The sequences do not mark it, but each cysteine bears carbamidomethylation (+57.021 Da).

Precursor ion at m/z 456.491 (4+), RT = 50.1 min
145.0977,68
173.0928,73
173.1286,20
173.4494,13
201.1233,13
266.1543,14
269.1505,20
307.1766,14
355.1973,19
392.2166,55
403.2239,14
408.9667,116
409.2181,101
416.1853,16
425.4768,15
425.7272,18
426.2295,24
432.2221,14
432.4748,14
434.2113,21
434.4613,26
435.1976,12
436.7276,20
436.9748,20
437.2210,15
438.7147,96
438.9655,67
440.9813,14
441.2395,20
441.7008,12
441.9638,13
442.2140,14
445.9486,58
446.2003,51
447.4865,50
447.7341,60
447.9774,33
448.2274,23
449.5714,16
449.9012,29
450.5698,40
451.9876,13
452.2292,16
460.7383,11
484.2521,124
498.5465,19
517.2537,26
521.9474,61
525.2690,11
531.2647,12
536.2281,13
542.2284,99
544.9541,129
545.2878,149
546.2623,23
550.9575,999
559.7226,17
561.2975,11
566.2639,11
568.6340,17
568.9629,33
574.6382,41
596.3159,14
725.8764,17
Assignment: TASLTSAASIDGSRSRSR (prob. 0.99)
Calculated mass: 1821.9293 Da
Backbone bonds with an ion: 8 of 17
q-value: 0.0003
Residues whose order the peaks leave open: S6-A7, A8-I10, G12-R18
Ions assigned:
145.0977,68 <a2>
173.0928,73 <b2>
173.1286,20 <internal SL-CO>
173.4494,13 <n/a>
201.1233,13 <internal SL>
266.1543,14 <n/a>
269.1505,20 <y7+++>
307.1766,14 <n/a>
355.1973,19 <b4-H2O>
392.2166,55 <n/a>
403.2239,14 <y7++>
408.9667,116 <n/a>
409.2181,101 <n/a>
416.1853,16 <n/a>
425.4768,15 <n/a>
425.7272,18 <n/a>
426.2295,24 <n/a>
432.2221,14 <n/a>
432.4748,14 <n/a>
434.2113,21 <n/a>
434.4613,26 <n/a>
435.1976,12 <n/a>
436.7276,20 <n/a>
436.9748,20 <n/a>
437.2210,15 <n/a>
438.7147,96 <n/a>
438.9655,67 <n/a>
440.9813,14 <n/a>
441.2395,20 <n/a>
441.7008,12 <n/a>
441.9638,13 <n/a>
442.2140,14 <n/a>
445.9486,58 <n/a>
446.2003,51 <n/a>
447.4865,50 <n/a>
447.7341,60 <n/a>
447.9774,33 <n/a>
448.2274,23 <n/a>
449.5714,16 <n/a>
449.9012,29 <n/a>
450.5698,40 <y13+++>
451.9876,13 <prec-H2O++++>
452.2292,16 <n/a>
460.7383,11 <y8++>
484.2521,124 <y14+++>
498.5465,19 <n/a>
517.2537,26 <n/a>
521.9474,61 <y15+++>
525.2690,11 <n/a>
531.2647,12 <n/a>
536.2281,13 <n/a>
542.2284,99 <n/a>
544.9541,129 <n/a>
545.2878,149 <n/a>
546.2623,23 <n/a>
550.9575,999 <y16+++>
559.7226,17 <n/a>
561.2975,11 <n/a>
566.2639,11 <n/a>
568.6340,17 <n/a>
568.9629,33 <n/a>
574.6382,41 <y17+++>
596.3159,14 <y11++>
725.8764,17 <y14++>

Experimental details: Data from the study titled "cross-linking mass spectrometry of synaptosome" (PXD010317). Origin (species): Mus musculus. Cross-linking mass spectrometry with the MS-cleavable cross-linker DSSO was used to map protein-protein interactions and complex architecture in synaptosome and microsome fractions from mouse hippocampus and cerebellum. Each preparation was fractionated by strong cation exchange and the later, higher-charged fractions were analysed by LC-MS. Recorded for this sample: run type: fraction series; strain: C57BL/6; material: cerebellum; extract: synaptosome fraction; treatment: DSSO cross-linking; fraction: SCX fraction 19. Proteins were subjected to digestion with trypsin. Recorded with CID fragmentation (instrument: LTQ Orbitrap Elite).